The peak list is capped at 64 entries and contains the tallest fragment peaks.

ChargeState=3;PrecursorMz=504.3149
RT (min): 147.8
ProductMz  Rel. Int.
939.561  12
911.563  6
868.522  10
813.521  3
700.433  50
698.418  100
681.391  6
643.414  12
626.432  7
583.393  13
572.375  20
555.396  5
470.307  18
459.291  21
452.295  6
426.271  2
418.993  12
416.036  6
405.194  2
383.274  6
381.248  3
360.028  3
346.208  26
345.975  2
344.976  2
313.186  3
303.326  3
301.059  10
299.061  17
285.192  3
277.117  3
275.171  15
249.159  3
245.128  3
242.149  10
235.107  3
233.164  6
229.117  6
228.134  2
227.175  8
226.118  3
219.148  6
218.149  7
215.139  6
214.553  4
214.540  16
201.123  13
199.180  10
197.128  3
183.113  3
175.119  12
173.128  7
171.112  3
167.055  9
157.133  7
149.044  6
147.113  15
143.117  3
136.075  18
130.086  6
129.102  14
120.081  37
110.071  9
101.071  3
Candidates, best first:
1) RLLSLDLAGLLAGAK | more likely than not
2) RLLSLDLGALLAGAK | less likely
Two adjacent residues could be the other way round.
Annotation (best match):
- 129.10: y1-H2O
- 130.09: y1-NH3
- 143.12: internal GL-CO
- 147.11: y1
- 171.11: internal GL
- 199.18: internal LL-CO
- 201.12: y2-NH3
- 218.15: y2
- 227.18: internal LL
- 229.12: internal LD
- 242.15: internal LAG
- 275.17: y3
- 313.19: internal LAGA
- 346.21: y4
- 383.27: b3
- 452.30: b4-H2O
- 459.29: y5
- 470.31: b4
- 555.40: a5
- 572.38: y6
- 583.39: b5
- 681.39: b6-NH3
- 698.42: b6
- 700.43: y8
- 813.52: y9
- 911.56: a9
- 939.56: b9

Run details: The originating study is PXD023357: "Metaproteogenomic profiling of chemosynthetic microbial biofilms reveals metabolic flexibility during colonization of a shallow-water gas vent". Sample details: organism: microbial mat metagenome (Epsilon- and Gammaproteobacteria); material: filamentous microbial biofilm; setting: shallow-water marine gas vent, about 3 m depth; extract: total protein, Laemmli buffer and urea, in-gel trypsin digest; method: label-free nanoLC-MS/MS, C18, Q Exactive HF, data-dependent acquisition. Digestion of the proteins employed trypsin.